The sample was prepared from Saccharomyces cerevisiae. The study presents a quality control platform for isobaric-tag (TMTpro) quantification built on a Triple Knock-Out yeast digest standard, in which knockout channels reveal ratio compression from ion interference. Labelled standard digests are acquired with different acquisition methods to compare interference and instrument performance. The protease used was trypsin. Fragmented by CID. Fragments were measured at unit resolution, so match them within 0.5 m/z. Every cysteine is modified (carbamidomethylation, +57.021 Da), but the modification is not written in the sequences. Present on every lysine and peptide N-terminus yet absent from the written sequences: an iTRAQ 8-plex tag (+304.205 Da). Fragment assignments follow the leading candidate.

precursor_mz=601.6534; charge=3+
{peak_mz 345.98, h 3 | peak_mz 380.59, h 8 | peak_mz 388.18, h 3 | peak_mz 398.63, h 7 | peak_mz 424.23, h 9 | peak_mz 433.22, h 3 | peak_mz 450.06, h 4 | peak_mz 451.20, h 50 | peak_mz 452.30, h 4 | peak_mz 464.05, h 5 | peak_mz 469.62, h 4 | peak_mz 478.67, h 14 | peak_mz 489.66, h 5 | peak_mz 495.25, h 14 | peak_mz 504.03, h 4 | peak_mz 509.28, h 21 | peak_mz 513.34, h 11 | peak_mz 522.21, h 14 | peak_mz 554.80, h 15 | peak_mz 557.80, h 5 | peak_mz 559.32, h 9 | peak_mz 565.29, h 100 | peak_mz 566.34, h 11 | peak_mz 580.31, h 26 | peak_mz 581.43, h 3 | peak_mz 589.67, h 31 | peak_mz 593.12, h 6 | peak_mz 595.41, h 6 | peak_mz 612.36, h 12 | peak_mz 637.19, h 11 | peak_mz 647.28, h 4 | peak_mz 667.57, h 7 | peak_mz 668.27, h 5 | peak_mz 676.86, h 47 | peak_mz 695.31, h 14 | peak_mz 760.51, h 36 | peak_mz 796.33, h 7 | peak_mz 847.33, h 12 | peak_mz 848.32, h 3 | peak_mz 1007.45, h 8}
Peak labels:
451.20: y1 +K
580.31: y2 +E
695.31: y3 +D
796.33: y4 +T
398.63: y4(2+)
478.67: y5(2+) +C
522.21: y6(2+) +S
647.28: b3 +LDN
760.51: b4 +I
847.33: b5 +S
424.23: b5(2+)
1007.45: b6 +C
554.80: b7(2+) +T
612.36: b8(2+) +D
676.86: b9(2+) +E
433.22: y1-H2O
469.62: y5-H2O(2+)
513.34: y6-H2O(2+)
495.25: b6-H2O(2+)
452.30: y1 isotope
581.43: y2 isotope
848.32: b5 isotope
Putative peptide: LDNISCTDEK - 99%
PTMs: only the fixed ones; Monoisotopic mass: 1801.9341 Da; Mass error: +2.3 ppm; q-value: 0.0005; Source protein: LSM complex subunit LSM2 (LSM2, P38203); Position in protein: 40-49; Neutral mass: 1801.938 Da; Order not shown by the fragments: L1-N3